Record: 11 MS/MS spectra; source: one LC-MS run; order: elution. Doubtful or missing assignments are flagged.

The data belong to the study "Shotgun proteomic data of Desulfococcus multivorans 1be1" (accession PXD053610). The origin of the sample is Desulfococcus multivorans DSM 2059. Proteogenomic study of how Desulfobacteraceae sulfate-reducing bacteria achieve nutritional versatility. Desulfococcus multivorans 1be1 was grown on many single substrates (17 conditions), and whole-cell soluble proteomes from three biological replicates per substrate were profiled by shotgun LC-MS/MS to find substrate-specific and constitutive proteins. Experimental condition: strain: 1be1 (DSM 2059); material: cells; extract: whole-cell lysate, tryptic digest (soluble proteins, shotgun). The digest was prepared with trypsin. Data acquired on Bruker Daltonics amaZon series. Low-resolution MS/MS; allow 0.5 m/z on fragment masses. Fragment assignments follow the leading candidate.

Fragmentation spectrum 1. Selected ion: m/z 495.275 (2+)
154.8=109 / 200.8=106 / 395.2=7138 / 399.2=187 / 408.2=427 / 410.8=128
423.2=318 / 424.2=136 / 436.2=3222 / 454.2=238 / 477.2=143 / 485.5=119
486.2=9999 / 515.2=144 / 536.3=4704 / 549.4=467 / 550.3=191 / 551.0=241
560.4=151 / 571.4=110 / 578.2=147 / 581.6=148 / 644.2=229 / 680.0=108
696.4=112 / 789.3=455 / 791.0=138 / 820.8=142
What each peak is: 423.2 y3; 536.3 y4; 789.3 y7; 395.2 y7++; 454.2 b5; 436.2 b5-H2O; 549.4 b6-H2O; 486.2 p-H2O++; 550.3 b6-H2O isotope
Top hit: EAPGVIFEK
Conf.: 70%
Could also be: anything else 30%

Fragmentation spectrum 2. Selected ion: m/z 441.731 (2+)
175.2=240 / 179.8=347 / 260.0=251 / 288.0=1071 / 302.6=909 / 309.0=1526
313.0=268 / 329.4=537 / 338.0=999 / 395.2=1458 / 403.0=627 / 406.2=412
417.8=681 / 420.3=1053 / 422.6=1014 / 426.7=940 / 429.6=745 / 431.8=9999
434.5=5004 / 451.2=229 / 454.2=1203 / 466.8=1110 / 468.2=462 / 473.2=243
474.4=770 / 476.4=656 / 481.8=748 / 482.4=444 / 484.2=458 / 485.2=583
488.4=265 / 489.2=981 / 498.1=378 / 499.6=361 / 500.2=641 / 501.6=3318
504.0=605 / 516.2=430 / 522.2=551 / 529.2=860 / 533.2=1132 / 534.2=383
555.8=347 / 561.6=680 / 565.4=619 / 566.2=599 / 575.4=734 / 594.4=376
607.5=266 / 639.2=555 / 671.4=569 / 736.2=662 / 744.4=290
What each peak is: nothing assigned
Top hit: no confident match

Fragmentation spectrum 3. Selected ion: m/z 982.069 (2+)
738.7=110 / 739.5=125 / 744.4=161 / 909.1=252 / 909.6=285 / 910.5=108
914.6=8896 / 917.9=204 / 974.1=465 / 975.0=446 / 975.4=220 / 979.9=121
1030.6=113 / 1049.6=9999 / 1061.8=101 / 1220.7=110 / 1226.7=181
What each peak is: 744.4 y7; 914.6 y9; 1049.6 b10; 909.1 b18++
Top hit: VLNVVGRPVDGLGPVSQEK
Conf.: 60%
Could also be: anything else 40%

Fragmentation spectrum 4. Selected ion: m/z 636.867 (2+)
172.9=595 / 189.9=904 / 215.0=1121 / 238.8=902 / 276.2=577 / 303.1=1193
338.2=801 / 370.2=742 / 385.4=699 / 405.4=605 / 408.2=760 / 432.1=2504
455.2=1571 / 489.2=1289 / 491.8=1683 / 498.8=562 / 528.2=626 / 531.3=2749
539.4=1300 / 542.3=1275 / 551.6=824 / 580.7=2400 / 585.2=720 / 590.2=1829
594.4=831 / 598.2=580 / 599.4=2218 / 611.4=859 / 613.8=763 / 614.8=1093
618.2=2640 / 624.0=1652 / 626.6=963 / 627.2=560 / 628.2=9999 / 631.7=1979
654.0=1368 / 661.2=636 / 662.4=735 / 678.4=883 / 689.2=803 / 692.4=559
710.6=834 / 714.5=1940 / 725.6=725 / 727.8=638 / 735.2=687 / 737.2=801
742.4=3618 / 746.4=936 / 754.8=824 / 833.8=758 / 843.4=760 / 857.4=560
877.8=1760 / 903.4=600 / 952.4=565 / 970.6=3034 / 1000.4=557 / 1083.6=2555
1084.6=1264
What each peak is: 303.1 y3; 531.3 y5; 662.4 y6; 903.4 y8; 370.2 b3; 611.4 b5; 742.4 b6; 857.4 b7; 970.6 b8; 1083.6 b9; 542.3 b9++; 599.4 b10++; 594.4 b5-NH3; 952.4 b8-H2O; 628.2 p-H2O++; 1084.6 b9 isotope
Top hit: KLQQLMDIING
Conf.: 95%
Could also be: none in contention
PTMs: none | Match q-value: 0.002

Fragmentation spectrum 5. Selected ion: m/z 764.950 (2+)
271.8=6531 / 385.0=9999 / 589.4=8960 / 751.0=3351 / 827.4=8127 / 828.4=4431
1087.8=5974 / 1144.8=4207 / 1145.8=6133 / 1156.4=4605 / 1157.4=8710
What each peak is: 1087.8 y10; 1144.8 y11; 271.8 b2; 385.0 b3; 1156.4 b11
Top hit: DRIGSVAEITNILK
Conf.: 60%
Could also be: anything else 40%

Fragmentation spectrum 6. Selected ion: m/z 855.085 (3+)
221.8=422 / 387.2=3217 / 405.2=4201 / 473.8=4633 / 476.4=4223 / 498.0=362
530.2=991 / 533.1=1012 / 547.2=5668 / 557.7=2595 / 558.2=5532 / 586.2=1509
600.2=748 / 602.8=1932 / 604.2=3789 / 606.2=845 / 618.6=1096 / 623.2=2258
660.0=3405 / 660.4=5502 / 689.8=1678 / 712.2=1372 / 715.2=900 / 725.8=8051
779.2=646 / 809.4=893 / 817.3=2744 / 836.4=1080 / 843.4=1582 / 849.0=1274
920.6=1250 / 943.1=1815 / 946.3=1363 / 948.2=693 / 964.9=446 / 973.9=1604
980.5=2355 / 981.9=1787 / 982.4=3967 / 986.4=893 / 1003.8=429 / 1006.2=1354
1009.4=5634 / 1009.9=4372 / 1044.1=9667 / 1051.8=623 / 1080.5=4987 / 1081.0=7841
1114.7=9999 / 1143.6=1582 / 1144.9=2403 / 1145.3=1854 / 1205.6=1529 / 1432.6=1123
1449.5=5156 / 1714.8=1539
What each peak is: 405.2 y3; 476.4 y4; 547.2 y5; 817.3 y9; 946.3 y10; 473.8 y10++; 1114.7 y12; 557.7 y12++; 623.2 y13++; 980.5 y21++; 1051.8 y23++; 533.1 b6; 604.2 b7; 602.8 b13++; 660.0 b15++; 1449.5 b16; 725.8 b16++; 809.4 b18++; 973.9 b22++; 1009.4 b23++; 1144.9 b26++; 387.2 y3-H2O; 530.2 y5-NH3; 600.2 y6-H2O; 586.2 b7-H2O; 843.4 a10; 849.0 p-H2O+++
Top hit: FGVSAAAPVAMMAGGMPAEGAAAAAEEK
Conf.: 90%
Could also be: none in contention
PTMs: none | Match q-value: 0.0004

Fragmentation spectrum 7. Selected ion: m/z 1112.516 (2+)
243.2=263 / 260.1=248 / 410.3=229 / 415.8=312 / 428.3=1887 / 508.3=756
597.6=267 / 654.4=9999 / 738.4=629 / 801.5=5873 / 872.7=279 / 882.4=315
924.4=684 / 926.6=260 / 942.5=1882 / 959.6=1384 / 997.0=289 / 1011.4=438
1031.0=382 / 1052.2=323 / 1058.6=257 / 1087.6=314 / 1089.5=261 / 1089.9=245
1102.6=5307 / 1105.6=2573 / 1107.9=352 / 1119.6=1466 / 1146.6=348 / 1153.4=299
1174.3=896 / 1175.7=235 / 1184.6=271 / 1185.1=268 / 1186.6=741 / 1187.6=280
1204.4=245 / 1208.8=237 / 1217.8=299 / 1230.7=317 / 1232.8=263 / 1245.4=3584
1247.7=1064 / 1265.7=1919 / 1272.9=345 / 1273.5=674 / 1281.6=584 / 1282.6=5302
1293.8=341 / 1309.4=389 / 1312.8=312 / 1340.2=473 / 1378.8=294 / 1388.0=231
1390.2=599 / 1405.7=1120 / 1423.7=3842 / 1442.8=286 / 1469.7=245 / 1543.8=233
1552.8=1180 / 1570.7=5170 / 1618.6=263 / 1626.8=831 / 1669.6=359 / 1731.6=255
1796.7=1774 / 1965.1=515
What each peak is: nothing assigned
Top hit: no peptide assigned

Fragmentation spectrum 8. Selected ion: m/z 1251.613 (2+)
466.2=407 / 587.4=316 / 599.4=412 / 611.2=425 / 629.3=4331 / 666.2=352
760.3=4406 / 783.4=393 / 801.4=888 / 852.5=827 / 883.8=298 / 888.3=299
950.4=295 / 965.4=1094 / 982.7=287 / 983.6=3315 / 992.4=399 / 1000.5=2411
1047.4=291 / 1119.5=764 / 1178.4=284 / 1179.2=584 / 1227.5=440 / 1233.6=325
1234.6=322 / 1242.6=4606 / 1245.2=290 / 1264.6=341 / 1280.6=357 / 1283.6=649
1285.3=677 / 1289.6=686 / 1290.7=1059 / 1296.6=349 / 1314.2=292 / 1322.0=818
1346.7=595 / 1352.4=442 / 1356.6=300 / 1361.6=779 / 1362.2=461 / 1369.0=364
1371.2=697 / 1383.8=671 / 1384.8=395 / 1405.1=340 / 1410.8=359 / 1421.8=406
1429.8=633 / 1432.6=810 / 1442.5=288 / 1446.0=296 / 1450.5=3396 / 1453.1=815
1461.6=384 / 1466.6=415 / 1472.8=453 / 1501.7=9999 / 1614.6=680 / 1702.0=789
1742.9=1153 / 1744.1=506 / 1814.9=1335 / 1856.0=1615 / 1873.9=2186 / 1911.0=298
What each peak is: 629.3 y6; 760.3 y7; 1119.5 y10; 1501.7 y14; 1614.6 y15; 1702.0 y16; 1814.9 y17; 801.4 b8; 888.3 b9; 1383.8 b14; 1742.9 b17; 1873.9 b18; 611.2 y6-H2O; 1911.0 y18-NH3; 783.4 b8-H2O; 983.6 b10-H2O; 1856.0 b18-H2O; 1242.6 p-H2O++; 1384.8 b14 isotope; 1744.1 b17 isotope
Top hit: TTDVTGILSLPEGVEMVMPGDNVK
Conf.: 90%
Could also be: none in contention
PTMs: none | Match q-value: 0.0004

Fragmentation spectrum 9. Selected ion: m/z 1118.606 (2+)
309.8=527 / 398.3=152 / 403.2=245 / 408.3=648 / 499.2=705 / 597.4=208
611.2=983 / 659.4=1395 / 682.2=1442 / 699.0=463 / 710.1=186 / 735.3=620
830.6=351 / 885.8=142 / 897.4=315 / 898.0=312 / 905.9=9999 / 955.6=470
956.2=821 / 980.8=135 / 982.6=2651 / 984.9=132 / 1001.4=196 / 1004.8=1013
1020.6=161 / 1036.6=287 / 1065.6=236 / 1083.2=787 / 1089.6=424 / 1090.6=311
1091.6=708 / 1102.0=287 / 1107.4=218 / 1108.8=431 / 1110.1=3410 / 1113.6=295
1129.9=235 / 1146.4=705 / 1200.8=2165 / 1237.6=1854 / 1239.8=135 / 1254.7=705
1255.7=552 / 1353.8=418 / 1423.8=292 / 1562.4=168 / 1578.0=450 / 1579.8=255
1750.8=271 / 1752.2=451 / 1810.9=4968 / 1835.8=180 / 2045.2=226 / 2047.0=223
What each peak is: 659.4 y6; 982.6 y9; 1129.9 y10; 1200.8 y11; 1810.9 y17; 905.9 y17++; 955.6 y18++; 1004.8 y19++; 735.3 b7; 1036.6 b10; 1107.4 b11; 1254.7 b12; 1578.0 b15; 408.3 b4-H2O; 1089.6 b11-H2O; 1237.6 b12-NH3; 2045.2 b20-NH3; 398.3 a4; 1110.1 p-H2O++; 1255.7 b12 isotope
Top hit: QVVVPPDGMIAFPLIGDVNVR
Conf.: 90%
Could also be: none in contention
PTMs: none | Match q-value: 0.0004

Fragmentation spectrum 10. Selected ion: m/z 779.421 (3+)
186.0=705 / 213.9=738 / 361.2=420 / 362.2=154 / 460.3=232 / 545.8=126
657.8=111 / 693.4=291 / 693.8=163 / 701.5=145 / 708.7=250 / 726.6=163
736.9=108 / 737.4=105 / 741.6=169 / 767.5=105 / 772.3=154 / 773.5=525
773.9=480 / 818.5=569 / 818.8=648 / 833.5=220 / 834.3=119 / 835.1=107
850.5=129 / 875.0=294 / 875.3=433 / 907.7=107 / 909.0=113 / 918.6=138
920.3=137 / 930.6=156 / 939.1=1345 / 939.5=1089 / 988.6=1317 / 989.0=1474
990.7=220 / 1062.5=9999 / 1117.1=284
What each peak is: 693.4 y13++; 818.8 y15++; 875.3 y16++; 939.1 y17++; 989.0 y18++; 1062.5 y19++; 708.7 y19+++; 213.9 b2; 361.2 b3; 460.3 b4; 186.0 a2; 773.5 p-H2O+++
Top hit: NVFVQLYSALLETSTSEHAAR
Conf.: 90%
Could also be: none in contention
PTMs: none | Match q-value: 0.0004

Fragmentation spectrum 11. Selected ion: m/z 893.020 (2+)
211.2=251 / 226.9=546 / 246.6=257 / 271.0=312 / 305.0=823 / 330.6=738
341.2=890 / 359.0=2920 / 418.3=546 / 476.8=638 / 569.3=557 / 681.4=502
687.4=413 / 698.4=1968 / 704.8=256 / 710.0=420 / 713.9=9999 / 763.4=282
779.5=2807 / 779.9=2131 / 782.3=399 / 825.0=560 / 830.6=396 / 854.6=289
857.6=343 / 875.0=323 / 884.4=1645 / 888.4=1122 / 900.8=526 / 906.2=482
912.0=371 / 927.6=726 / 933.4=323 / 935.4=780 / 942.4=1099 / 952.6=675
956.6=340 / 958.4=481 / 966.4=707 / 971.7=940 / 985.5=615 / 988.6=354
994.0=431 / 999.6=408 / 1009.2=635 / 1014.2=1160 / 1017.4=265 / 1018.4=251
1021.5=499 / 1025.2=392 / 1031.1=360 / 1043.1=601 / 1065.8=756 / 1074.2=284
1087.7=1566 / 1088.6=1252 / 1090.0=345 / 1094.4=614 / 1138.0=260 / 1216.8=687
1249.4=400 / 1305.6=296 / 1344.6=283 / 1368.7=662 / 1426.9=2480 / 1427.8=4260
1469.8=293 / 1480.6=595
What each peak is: 305.0 y3; 418.3 y4; 687.4 y7; 1087.7 y11; 1216.8 y12; 1426.9 y14; 713.9 y14++; 779.5 y15++; 359.0 b3; 569.3 b5; 698.4 b6; 942.4 b8; 999.6 b9; 211.2 b2-NH3; 341.2 b3-H2O; 681.4 b6-NH3; 1088.6 y11 isotope
Top hit: NLMPLEPFGVIGVITGK
Conf.: 98%
Could also be: none in contention
PTMs: none | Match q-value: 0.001